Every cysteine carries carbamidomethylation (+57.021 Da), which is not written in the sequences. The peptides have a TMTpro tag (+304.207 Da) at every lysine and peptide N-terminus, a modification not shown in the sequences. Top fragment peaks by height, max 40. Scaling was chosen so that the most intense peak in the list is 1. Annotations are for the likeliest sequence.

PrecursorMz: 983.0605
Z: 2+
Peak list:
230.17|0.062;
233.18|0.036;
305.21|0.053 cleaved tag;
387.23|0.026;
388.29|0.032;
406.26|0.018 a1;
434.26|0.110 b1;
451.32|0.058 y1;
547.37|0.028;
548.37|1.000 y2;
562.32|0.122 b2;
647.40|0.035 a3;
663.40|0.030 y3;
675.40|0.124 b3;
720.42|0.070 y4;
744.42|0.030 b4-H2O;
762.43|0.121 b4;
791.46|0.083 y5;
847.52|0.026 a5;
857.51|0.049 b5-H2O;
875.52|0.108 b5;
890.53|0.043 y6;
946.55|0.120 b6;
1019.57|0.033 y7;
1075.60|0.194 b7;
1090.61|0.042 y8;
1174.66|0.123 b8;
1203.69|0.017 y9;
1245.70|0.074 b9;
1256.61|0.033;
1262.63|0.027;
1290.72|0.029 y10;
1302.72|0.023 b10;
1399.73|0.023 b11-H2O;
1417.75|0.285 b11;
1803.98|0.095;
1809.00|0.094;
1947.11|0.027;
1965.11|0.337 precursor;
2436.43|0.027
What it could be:
- EQLSLAEVAGDPK	secure
Formula: C74[13C]14H147N17[15N]4O28 | Monoisotopic mass: 1964.1076 Da | Share of listed intensity explained: 87% | Bond coverage: 12 of 12 | Protein match: Pre-B-cell leukemia transcription factor-interacting protein 1 (PBXIP1, A0A9F2RAF1) | Residues: 241-253 | Organism: Python bivittatus | Stretches of unproven order: none

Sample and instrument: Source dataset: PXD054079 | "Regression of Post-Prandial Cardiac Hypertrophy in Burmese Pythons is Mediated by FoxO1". The specimen is from Python bivittatus. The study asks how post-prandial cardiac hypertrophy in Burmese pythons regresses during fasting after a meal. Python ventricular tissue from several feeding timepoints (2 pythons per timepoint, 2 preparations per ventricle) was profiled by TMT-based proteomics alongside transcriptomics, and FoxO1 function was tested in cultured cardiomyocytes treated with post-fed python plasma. Sample conditions: material: heart ventricle tissue; mixed: pooled feeding timepoints (TMT multiplex). For digestion, trypsin was used. Measurements were performed with Q Exactive HF-X as the instrument. Peaks come from MaxQuant's processed lists, in which most multiply charged fragments are given as 1+.